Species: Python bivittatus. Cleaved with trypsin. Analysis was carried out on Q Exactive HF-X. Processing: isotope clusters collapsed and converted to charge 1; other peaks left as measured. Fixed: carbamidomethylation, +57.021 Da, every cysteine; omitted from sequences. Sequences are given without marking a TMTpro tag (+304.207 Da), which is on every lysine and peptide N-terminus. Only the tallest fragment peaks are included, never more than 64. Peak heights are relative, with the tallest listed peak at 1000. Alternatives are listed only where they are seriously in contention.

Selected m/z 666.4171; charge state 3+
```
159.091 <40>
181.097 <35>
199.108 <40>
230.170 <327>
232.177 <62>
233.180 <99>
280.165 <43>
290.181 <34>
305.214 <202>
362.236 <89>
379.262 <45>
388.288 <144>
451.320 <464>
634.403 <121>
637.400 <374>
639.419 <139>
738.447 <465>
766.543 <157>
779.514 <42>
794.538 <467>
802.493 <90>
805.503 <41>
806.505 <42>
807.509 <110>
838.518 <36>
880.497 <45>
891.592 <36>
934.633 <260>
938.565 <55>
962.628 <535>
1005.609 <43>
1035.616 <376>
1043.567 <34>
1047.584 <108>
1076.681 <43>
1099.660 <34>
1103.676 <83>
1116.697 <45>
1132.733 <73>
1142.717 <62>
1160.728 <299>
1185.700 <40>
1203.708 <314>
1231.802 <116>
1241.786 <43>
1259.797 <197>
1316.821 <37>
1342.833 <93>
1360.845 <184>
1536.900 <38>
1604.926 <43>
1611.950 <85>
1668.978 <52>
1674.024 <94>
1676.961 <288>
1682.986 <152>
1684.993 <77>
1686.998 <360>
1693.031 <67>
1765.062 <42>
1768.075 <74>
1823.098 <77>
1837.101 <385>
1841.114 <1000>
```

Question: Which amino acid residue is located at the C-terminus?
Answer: Lysine, K.

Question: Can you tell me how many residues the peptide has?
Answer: Residues: 10.

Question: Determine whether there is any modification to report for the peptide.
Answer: Nope.

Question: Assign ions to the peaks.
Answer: 451.320 = y1 +K; 637.400 = y2 +W; 738.447 = y3 +T; 938.565 = y5 +TV; 1035.616 = y6 +P; 1203.708 = y8 +PA; 362.236 = b1 +G; 794.538 = b2 +K; 891.592 = b3 +P; 962.628 = b4 +A; 1160.728 = b6 +PT; 1259.797 = b7 +V; 1360.845 = b8 +T; 1185.700 = y8-18; 1142.717 = b6-18; 1241.786 = b7-18; 1342.833 = b8-18; 766.543 = a2; 934.633 = a4; 1132.733 = a6; 1231.802 = a7; 181.097 = PT-18 internal; 199.108 = PT internal; 159.091 = Imm-W; 305.214 = cleaved tag

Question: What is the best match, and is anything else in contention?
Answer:
- GKPAPTVTWK: 0.99

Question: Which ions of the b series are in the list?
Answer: b1, b2, b3, b4, b6, b7 and b8.